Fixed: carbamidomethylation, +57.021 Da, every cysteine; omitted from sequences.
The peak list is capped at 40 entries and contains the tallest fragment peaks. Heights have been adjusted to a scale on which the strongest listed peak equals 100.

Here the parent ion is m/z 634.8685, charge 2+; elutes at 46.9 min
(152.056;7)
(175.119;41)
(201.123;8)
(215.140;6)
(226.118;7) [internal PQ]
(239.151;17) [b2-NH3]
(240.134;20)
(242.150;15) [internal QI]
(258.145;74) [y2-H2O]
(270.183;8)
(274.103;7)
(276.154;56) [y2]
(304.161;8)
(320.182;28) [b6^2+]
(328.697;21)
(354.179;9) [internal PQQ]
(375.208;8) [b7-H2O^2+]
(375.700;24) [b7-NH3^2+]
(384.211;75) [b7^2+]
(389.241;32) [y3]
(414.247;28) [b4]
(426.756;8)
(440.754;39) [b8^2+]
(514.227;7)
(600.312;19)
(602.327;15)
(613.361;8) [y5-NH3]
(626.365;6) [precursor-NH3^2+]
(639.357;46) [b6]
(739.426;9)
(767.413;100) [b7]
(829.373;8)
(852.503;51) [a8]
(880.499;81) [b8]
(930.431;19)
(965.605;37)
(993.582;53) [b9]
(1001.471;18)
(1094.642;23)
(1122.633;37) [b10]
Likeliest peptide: VRGTPQQIIEK
Confidence: 99%
PTMs: none; Elemental formula: C55H97N17O17; Calculated mass: 1267.7248 Da; Precursor mass error: -1.9 ppm; Matched intensity: 73%; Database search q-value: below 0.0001; Taxon: Ruegeria pomeroyi; Precursor neutral mass: 1267.722 Da; Residues the ladder does not order: V1-T4, P5-Q6
Further peaks fit a co-eluting peptide: LGVATNDGEAPAR, 2+, precursor 635.82. Ions: y1 175.119; b3 270.183; y6 600.312; y9 930.431; y10 1001.471

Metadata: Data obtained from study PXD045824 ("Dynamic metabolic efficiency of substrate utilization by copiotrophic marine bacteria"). Species listed for the study: Alteromonas macleodii and Ruegeria pomeroyi DSS-3. Sample details: strain: DSS-3; material: cells; medium: acetate. Digestion: trypsin. The instrument used was Orbitrap Fusion.